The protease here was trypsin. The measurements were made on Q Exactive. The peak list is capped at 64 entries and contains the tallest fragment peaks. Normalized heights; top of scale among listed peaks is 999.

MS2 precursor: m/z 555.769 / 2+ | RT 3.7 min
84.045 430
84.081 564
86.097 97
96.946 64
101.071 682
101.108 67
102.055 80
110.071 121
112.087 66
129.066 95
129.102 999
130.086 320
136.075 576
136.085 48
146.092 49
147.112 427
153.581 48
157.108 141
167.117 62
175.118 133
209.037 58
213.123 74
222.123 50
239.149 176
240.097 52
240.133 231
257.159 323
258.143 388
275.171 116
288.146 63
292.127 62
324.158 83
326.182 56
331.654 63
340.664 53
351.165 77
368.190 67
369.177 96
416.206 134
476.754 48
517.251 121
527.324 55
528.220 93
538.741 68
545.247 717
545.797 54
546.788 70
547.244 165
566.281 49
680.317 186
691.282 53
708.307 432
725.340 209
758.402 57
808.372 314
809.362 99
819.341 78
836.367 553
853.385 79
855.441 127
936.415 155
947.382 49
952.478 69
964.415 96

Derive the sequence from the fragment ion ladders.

In neutral form, the 2+ precursor at m/z 555.769 has a mass of 1109.523 Da.

Beginning at water plus a proton (19.018), read the y ions from the C-terminus:
y1 147.112: +128.094 = K
y2 275.171: +128.059 = Q
y4 566.281: +291.110 = tentatively Q + Y, order unknown
Beyond the last y ion, up to the whole peptide (MH+): 544.25 = a stretch that the mass alone does not identify

b ladder as read from the N-terminus, with a proton (1.007) as the base:
b2 288.146: +287.139 = tentatively M + R, or T + W, order unknown
b3 416.206: +128.060 = Q
b4 545.247: +129.041 = E
b5 708.307: +163.060 = Y
b6 836.367: +128.060 = Q
b7 964.415: +128.048 = Q
What remains between the final b ion and the whole peptide (MH+, less water)? 128.11 = K

These steps get as far as [287.139]QEYQQK, leaving the gaps open.

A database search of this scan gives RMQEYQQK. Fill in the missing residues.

The gap of 287.139 is RM, calculated 287.142.
Peptide mass: 1109.529 Da (calculated).

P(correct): 99%
Peaks accounted for: y(1) +K (147.112), y(2) +Q (275.171), y(4) +YQ (566.281), b(2) +RM (288.146), b(3) +Q (416.206), b(4) +E (545.247), b(5) +Y (708.307), b(6) +Q (836.367), b(7) +Q (964.415), y(1)-H2O (129.102), y(1)-NH3 (130.086), y(2)-H2O (257.159), y(2)-NH3 (258.143), y(7)-H2O (936.415), b(4)-NH3 (528.220), b(5)-NH3 (691.282), b(6)-NH3 (819.341), b(7)-NH3 (947.382), a(4) (517.251), a(5) (680.317), a(6) (808.372), imm. E-H2O (84.045), imm. K-NH3 (84.081), imm. Q (101.071), imm. K (101.108), imm. E (102.055), imm. R-NH3 (112.087), imm. Y (136.075)